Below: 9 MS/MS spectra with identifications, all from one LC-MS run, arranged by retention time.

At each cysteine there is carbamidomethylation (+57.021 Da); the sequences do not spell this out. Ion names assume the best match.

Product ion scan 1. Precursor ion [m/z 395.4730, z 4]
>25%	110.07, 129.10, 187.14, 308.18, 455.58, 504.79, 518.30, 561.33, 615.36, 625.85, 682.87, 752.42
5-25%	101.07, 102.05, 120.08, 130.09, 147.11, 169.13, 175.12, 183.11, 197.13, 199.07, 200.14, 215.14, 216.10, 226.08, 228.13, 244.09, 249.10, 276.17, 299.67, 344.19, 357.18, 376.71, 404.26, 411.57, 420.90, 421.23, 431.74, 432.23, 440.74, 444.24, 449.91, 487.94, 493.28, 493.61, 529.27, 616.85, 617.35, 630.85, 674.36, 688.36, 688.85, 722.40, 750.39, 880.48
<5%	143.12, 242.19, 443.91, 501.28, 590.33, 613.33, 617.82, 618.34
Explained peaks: 175.12 y1, 276.17 y2, 404.26 y3, 518.30 y4, 615.36 y5, 308.18 y5++, 752.42 y6, 376.71 y6++, 880.48 y7, 440.74 y7++, 504.79 y8++, 561.33 y9++, 625.85 y10++, 682.87 y11++, 455.58 y11+++, 493.28 y12+++, 215.14 b2, 501.28 y4-NH3, 299.67 y5-NH3++, 431.74 y7-H2O++, 432.23 y7-NH3++, 616.85 y10-H2O++, 674.36 y11-NH3++, 197.13 b2-H2O, 187.14 a2, 200.14 LN-CO internal, 216.10 NE-CO internal, 226.08 NE-H2O internal, 228.13 LN internal, 242.19 LK internal, 244.09 NE internal, 357.18 LNE internal, 101.07 immonium Q, 102.05 immonium E, 110.07 immonium H, 493.61 y12+++ iso1, 617.35 y10-H2O++ iso1
Top candidate: TLNELKQHPNKTR
Probability: 0.99
PTMs: none; Intensity explained: 77%; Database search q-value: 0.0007; Residues the ladder does not order: none

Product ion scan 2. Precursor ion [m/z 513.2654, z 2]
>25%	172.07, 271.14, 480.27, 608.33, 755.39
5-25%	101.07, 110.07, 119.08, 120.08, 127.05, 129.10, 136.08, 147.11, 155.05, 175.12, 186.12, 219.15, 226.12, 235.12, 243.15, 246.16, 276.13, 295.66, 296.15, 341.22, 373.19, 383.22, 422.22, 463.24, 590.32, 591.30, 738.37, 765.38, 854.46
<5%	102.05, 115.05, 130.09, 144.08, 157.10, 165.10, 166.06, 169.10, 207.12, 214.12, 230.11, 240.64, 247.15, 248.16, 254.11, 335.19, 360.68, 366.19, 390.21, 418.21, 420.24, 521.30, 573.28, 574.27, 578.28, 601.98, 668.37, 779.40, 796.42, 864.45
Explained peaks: 175.12 y1, 246.16 y2, 383.22 y3, 480.27 y4, 240.64 y4++, 608.33 y5, 755.39 y6, 854.46 y7, 172.07 b2, 271.14 b3, 418.21 b4, 366.19 y3-NH3, 463.24 y4-NH3, 591.30 y5-NH3, 296.15 y5-NH3++, 738.37 y6-NH3, 155.05 b2-NH3, 254.11 b3-NH3, 144.08 a2, 243.15 a3, 390.21 a4, 186.12 NV-CO internal, 207.12 PH-CO internal, 214.12 NV internal, 219.15 VF-CO internal, 226.12 QP internal, 235.12 PH internal, 247.15 VF internal, 276.13 FQ internal, 373.19 FQP internal, 101.07 immonium Q, 110.07 immonium H, 120.08 immonium F
Top candidate: GNVFQPHAR
Probability: 0.99
PTMs: none; Intensity explained: 81%; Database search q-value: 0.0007; Residues the ladder does not order: G1-N2

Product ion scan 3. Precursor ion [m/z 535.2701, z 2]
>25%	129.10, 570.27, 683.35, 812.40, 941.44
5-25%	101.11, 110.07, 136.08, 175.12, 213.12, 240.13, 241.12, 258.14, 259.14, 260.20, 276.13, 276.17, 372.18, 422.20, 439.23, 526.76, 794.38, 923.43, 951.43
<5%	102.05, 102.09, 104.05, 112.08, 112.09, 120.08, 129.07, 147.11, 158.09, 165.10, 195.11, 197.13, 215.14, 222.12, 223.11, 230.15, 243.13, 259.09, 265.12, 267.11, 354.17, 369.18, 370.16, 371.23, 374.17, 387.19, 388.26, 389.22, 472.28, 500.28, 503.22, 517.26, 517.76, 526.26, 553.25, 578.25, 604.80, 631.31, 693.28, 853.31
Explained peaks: 175.12 y1, 276.17 y2, 570.27 y4, 683.35 y5, 812.40 y6, 941.44 y7, 258.14 b2, 387.19 b3, 158.09 y1-NH3, 259.14 y2-NH3, 553.25 y4-NH3, 923.43 y7-H2O, 240.13 b2-H2O, 241.12 b2-NH3, 369.18 b3-H2O, 370.16 b3-NH3, 101.11 a1, 230.15 a2, 526.26 prec-H2O++, 526.76 prec-NH3++, 215.14 EL-CO internal, 243.13 EL internal, 354.17 EEL-H2O internal, 372.18 EEL internal, 102.05 immonium E, 104.05 immonium M, 112.09 immonium R-NH3, 120.08 immonium F
Top candidate: KEELM(ox)FTR
Probability: 0.99
PTMs: oxidation on M5; Intensity explained: 62%; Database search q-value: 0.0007; Residues the ladder does not order: M5-F6

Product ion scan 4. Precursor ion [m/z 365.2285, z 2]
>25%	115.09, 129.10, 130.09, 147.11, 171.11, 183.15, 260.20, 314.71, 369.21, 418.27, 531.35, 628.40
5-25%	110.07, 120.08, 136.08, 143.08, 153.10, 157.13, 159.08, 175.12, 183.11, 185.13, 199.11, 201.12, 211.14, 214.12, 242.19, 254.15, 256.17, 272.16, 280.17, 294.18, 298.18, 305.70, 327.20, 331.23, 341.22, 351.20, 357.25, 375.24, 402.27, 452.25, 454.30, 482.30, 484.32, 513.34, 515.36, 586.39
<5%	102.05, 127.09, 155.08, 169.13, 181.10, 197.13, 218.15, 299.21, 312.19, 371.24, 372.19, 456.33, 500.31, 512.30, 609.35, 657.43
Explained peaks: 147.11 y1, 260.20 y2, 331.23 y3, 418.27 y4, 531.35 y5, 628.40 y6, 314.71 y6++, 199.11 b2, 312.19 b3, 129.10 y1-H2O, 130.09 y1-NH3, 242.19 y2-H2O, 201.12 y4-NH3++, 513.34 y5-H2O, 305.70 y6-H2O++, 181.10 b2-H2O, 294.18 b3-H2O, 452.25 b5-H2O, 171.11 a2, 157.13 AL-CO internal, 159.08 SA internal, 183.15 PL-CO internal, 185.13 AL internal, 211.14 PL internal, 254.15 LSA-H2O internal, 272.16 LSA internal, 280.17 PLS-H2O internal, 298.18 PLS internal, 369.21 PLSA internal, 482.30 PLSAL internal
Top candidate: TPLSALK
Probability: 0.99
PTMs: none; Intensity explained: 74%; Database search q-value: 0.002; Residues the ladder does not order: none

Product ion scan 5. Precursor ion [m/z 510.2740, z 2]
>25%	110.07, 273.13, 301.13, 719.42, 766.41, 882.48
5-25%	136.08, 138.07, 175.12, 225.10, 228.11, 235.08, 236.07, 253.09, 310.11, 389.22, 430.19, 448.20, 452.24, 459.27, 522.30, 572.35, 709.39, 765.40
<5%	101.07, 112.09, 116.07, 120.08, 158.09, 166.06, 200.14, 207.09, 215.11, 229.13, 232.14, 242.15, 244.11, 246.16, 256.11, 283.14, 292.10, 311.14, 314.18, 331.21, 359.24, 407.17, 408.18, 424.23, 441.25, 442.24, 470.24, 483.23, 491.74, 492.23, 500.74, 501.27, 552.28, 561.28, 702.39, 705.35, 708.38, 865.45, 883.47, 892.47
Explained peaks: 175.12 y1, 232.14 y2, 331.21 y3, 459.27 y4, 572.35 y5, 719.42 y6, 882.48 y7, 301.13 b2, 448.20 b3, 561.28 b4, 158.09 y1-NH3, 215.11 y2-NH3, 314.18 y3-NH3, 441.25 y4-H2O, 442.24 y4-NH3, 702.39 y6-NH3, 865.45 y7-NH3, 430.19 b3-H2O, 273.13 a2, 501.27 prec-H2O++, 242.15 LQ internal, 389.22 FLQ internal, 552.28 YFLQ internal, 101.07 immonium Q, 110.07 immonium H, 112.09 immonium R-NH3, 120.08 immonium F, 136.08 immonium Y
Top candidate: HYFLQVGR
Probability: 0.99
PTMs: none; Intensity explained: 68%; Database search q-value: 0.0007; Residues the ladder does not order: none

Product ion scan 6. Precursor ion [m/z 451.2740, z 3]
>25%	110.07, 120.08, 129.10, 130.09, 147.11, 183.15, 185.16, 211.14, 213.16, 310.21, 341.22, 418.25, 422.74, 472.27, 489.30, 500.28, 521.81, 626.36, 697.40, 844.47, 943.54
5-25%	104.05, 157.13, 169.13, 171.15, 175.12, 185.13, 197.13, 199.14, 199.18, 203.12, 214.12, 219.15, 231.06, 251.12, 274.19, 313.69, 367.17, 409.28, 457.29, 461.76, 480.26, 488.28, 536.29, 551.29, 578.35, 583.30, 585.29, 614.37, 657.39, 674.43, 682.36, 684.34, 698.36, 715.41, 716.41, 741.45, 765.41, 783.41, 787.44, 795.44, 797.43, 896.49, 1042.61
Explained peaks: 147.11 y1, 489.30 y5, 626.36 y6, 313.69 y6++, 697.40 y7, 844.47 y8, 422.74 y8++, 943.54 y9, 472.27 y9++, 1042.61 y10, 521.81 y10++, 578.35 y11++, 418.25 y12+++, 197.13 b2, 310.21 b3, 409.28 b4, 129.10 y1-H2O, 130.09 y1-NH3, 169.13 a2, 157.13 AL-CO internal, 171.15 VV-CO internal, 183.15 PL-CO internal, 185.13 AL internal, 185.16 LV-CO internal, 199.14 VV internal, 211.14 PL internal, 213.16 LV internal, 367.17 AHGT internal, 110.07 immonium H, 120.08 immonium F
Top candidate: VPLVVFAHGTALK
Probability: 0.99
PTMs: none; Intensity explained: 72%; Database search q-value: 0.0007; Residues the ladder does not order: G9-L12

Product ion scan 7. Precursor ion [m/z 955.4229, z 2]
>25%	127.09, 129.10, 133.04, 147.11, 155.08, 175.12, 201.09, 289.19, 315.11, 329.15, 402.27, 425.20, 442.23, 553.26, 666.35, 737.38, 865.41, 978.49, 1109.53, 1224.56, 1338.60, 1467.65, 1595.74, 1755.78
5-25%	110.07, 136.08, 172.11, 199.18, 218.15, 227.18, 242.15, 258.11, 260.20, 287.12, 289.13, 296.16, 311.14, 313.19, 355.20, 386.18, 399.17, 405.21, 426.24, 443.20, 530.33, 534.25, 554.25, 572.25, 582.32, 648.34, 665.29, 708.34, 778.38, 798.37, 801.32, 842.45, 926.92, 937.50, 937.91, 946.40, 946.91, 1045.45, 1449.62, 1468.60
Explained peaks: 175.12 y1, 405.21 y3, 534.25 y4, 665.29 y5, 778.38 y6, 865.41 y7, 978.49 y8, 1109.53 y9, 1224.56 y10, 1338.60 y11, 1467.65 y12, 1595.74 y13, 798.37 y13++, 1755.78 y14, 926.92 y15++, 155.08 b2, 315.11 b3, 572.25 b5, 801.32 b7, 1449.62 y12-H2O, 127.09 a2, 287.12 a3, 946.91 prec-NH3++, 289.13 CK internal, 386.18 PCK internal, 133.04 immonium C(cam)
Top candidate: GPCKENDMLSLMETER
Probability: 0.99
PTMs: only the fixed ones; Intensity explained: 50%; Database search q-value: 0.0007; Residues the ladder does not order: T14-E15

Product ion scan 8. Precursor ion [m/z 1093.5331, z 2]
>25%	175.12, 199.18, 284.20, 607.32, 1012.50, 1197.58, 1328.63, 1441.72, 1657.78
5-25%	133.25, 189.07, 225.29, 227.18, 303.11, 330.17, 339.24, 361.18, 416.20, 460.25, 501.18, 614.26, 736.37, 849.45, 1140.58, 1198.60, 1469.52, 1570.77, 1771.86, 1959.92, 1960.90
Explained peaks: 175.12 y1, 361.18 y3, 460.25 y4, 607.32 y5, 736.37 y6, 849.45 y7, 1012.50 y8, 1140.58 y9, 1197.58 y10, 1328.63 y11, 1441.72 y12, 1570.77 y13, 1657.78 y14, 1771.86 y15, 1959.92 y17, 227.18 b2, 284.20 b3, 199.18 a2, 189.07 GM internal, 303.11 GMN internal, 330.17 SEL internal, 416.20 IGMN internal
Top candidate: LIGMNSELMGQYIEFVADR
Probability: 0.99
PTMs: none; Intensity explained: 87%; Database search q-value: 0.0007; Residues the ladder does not order: A17-D18

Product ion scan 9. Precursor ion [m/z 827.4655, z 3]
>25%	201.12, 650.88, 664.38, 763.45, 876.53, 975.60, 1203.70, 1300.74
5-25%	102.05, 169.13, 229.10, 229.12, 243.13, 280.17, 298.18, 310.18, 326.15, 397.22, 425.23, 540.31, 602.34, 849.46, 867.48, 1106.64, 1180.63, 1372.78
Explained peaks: 664.38 y6, 763.45 y7, 876.53 y8, 975.60 y9, 1106.64 y10, 1203.70 y11, 602.34 y11++, 1300.74 y12, 650.88 y12++, 229.12 b2, 867.48 b8, 1180.63 b11, 310.18 b3-H2O, 849.46 b8-H2O, 102.05 a1, 201.12 a2, 229.10 PM internal, 243.13 LE internal, 280.17 PVT-H2O internal, 298.18 PVT internal, 326.15 PPM internal
Top candidate: EVVEPVTILEAPPMVIVGIVGYR
Probability: 0.90
PTMs: none; Intensity explained: 92%; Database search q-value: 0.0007; Residues the ladder does not order: E1-V2, V3-I8, L9-A11, G18-R23

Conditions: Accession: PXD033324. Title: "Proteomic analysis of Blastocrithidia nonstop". The sample: organism: Blastocrithidia nonstop; strain: p57; material: cells; extract: tryptic peptides (FASP). Proteolysis: trypsin. Which instrument and fragmentation? LTQ Orbitrap Elite and HCD.